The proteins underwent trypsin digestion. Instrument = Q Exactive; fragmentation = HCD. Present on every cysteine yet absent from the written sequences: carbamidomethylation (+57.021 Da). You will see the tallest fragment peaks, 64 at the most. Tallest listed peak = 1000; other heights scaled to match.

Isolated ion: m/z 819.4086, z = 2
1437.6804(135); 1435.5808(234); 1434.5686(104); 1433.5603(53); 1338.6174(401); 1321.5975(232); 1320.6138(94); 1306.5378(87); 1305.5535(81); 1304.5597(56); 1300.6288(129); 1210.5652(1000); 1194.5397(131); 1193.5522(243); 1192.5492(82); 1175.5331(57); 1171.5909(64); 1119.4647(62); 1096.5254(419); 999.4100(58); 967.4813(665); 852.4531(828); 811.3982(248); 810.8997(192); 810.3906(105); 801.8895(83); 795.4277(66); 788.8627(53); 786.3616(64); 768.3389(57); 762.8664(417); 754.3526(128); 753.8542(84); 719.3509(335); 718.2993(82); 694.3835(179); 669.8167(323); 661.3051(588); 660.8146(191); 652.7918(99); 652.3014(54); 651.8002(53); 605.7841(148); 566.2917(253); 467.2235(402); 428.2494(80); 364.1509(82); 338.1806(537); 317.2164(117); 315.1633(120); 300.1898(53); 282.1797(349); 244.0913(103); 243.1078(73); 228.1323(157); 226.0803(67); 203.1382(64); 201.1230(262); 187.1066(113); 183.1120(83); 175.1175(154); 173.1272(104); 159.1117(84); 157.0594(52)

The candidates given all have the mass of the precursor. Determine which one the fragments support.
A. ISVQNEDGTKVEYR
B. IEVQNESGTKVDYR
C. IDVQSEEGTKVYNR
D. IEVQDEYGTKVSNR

The answer is A, ISVQNEDGTKVEYR. b and y ions that find a matching peak: 22 for A, 4 for B, 2 for C and 2 for D.

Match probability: 0.99
Ions assigned: y10 1210.5652 | y7 852.4531 | y8 967.4813 | y11-NH3(2+) 661.3051 | y2 338.1806 | y9 1096.5254 | y13(2+) 762.8664 | y3 467.2235 | y11 1338.6174 | b3-H2O 282.1797 | y12(2+) 719.3509 | y11(2+) 669.8167 | b2 201.1230 | y4 566.2917 | parent-NH3(2+) M+1 811.3982 | y10-NH3 1193.5522 | y11-NH3 1321.5975 | parent-NH3(2+) 810.8997 | y11-H2O(2+) 660.8146 | y5 694.3835 | int VQ 228.1323 | y1 175.1175 | y10(2+) 605.7841 | y12 1437.6804 | b12 1300.6288 | y13-NH3(2+) 754.3526 | int SVQ 315.1633 | int SV 187.1066 | parent-H2O(2+) 810.3906 | a2 173.1272 | int NE 244.0913 | y11-H2O 1320.6138 | int SV-CO 159.1117 | y13-H2O(2+) 753.8542 | b2-H2O 183.1120 | y10-H2O 1192.5492 | b4 428.2494 | int QN 243.1078 | int NE-H2O 226.0803 | y6 795.4277 | b7 786.3616 | b11 1171.5909 | b7-H2O 768.3389 | b3 300.1898